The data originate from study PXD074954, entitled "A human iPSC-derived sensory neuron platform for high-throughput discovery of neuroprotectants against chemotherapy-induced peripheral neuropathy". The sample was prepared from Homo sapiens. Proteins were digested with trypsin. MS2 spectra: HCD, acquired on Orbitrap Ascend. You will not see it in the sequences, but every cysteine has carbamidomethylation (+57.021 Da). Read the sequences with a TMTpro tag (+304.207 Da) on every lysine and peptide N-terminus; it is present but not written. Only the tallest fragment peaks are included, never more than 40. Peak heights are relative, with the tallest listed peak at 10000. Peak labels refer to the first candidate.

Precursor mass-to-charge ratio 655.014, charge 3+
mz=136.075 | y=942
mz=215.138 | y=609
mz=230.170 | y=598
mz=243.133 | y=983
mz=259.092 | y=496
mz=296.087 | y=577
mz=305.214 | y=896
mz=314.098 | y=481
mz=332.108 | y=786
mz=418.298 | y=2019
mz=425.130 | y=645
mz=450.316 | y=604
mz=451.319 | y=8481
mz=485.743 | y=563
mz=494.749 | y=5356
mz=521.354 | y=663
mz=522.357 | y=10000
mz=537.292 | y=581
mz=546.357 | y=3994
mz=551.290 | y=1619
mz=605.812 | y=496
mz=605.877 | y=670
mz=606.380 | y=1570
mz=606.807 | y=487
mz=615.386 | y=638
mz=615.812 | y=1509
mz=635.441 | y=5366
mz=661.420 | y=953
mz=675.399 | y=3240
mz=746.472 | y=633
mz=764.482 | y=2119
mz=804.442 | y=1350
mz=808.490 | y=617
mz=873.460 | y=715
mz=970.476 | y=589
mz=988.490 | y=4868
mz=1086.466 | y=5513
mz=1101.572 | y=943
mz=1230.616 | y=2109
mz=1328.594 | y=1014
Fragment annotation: {"215.138": "LE-CO internal", "243.133": "LE internal", "259.092": "EE internal", "305.214": "whole tag", "418.298": "b1", "451.319": "y1", "522.357": "y2", "546.357": "b2", "635.441": "y3", "675.399": "b3", "746.472": "y4-H2O", "764.482": "y4", "804.442": "b4", "873.460": "b5-H3PO4", "988.490": "b6-H3PO4", "1086.466": "b6", "1101.572": "b7-H3PO4", "1230.616": "b8-H3PO4", "1328.594": "b8"}
ID: LQEES(ph)DLELAK 99%
PTMs: phosphorylation on S5
Chemical formula: C70[13C]14H142N15[15N]4O31P
Monoisotopic mass: 1962.0208 Da
Explained intensity: 73%
Organism: Homo sapiens